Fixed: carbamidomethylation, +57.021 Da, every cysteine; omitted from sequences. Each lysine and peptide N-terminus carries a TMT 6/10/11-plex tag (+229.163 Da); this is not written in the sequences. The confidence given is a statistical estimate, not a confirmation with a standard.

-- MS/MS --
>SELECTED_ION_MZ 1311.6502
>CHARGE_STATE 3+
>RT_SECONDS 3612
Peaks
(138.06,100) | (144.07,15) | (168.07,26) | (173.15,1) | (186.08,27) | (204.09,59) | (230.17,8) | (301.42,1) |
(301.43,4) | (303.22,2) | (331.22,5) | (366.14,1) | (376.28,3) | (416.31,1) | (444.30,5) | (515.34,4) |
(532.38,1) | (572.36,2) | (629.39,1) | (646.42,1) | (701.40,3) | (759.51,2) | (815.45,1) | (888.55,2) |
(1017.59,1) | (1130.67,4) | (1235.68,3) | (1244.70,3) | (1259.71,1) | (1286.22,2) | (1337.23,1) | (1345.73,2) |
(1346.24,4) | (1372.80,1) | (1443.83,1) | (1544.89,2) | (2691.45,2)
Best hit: no confident match
Precursor neutral mass: 3931.929 Da

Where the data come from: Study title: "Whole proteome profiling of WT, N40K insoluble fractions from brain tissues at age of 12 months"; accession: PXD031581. Sample organism: Mus musculus. The sample: run type: fraction series; material: hippocampus; time: 12 months of age; extract: RIPA-insoluble fraction (8 M urea, 2% SDS); tmt mix: wild type and N40K transgenic; fraction: 35. Protein cleavage by trypsin. Mass spectrometer: Q Exactive HF. Fragmentation method: HCD.